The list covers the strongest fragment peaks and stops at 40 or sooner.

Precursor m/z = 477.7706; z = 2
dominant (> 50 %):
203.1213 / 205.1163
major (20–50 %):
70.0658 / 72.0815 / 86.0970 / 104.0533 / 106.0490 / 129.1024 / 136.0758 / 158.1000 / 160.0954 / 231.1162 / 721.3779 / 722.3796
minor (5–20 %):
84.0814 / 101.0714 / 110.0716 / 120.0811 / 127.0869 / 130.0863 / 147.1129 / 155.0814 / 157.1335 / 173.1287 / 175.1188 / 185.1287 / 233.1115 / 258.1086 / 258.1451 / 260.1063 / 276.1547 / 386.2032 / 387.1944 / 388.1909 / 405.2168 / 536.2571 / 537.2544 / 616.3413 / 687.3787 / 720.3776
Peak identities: 175.1188 -> y(1) +R, 616.3413 -> y(5), 687.3787 -> y(6) +A, 155.0814 -> b(2) +GP, 127.0869 -> a(2), 70.0658 -> Imm-P, 86.0970 -> Imm-L/I, 101.0714 -> Imm-Q
Best match: GPLAQIEAR
Estimated confidence: firm, 99%
Mods: none
Chemical formula: C41H71N13O13
Calculated monoisotopic mass: 953.5294 Da
Mass error: -2.9 ppm
Share of listed intensity explained: 17%
Backbone bonds with an ion: 4 of 8
Protein: Protein-cysteine N-palmitoyltransferase HHAT-like protein (Hhatl, Q9D1G3)
Species: Mus musculus
Neutral mass: 953.527 Da

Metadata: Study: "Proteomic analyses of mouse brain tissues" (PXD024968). Species of origin: Mus musculus. Tissue proteins run briefly into an SDS-PAGE gel, single band excised, trypsin digested; label-free shotgun LC-MS/MS on a Q Exactive HF; Mascot search against mouse SwissProt. Protease: trypsin. The fragmentation method was HCD, and the measurements were made on Q Exactive HF.